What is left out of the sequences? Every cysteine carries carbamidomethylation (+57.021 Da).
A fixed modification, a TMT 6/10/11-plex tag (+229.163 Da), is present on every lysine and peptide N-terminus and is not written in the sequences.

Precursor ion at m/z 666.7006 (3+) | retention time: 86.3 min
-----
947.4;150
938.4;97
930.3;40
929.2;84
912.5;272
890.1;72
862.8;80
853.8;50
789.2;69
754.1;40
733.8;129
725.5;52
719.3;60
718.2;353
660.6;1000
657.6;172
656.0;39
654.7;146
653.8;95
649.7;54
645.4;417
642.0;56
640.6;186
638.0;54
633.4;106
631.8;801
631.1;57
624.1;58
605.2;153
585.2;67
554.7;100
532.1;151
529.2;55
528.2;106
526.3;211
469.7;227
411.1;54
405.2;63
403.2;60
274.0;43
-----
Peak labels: 274.0 [y2] | 403.2 [y3] | 411.1 [b2-H2O] | 469.7 [b7++] | 526.3 [b8++] | 528.2 [b3] | 532.1 [y4] | 554.7 [b9++] | 605.2 [b10++] | 631.8 [b11-H2O++] | 640.6 [b11++] | 660.6 [parent-H2O+++] | 718.2 [y5] | 719.3 [y5 isotope] | 733.8 [b12++] | 853.8 [b14-H2O++] | 862.8 [b14++] | 912.5 [b15++] | 938.4 [b7] | 947.4 [y8]
Suggested sequence: QAVPALELGTAWEEVR
Certainty: near certain, 99%
Chemical formula: C87[13C]4H145N22[15N]O27; Theoretical neutral mass: 1997.0785 Da; Share of listed intensity explained: 70%; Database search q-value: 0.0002; Protein: Pre-mRNA-processing factor 40 homolog B (Prpf40b, Q80W14); Precursor neutral mass: 1997.080 Da; Residues the ladder does not order: Q1-V3, P4-E7

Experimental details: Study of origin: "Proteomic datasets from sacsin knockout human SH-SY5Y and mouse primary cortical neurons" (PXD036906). The specimen is from Mus musculus. The digestion used trypsin. For these spectra the fragmentation method was CID. MS2 resolution: low (0.5 m/z tolerance).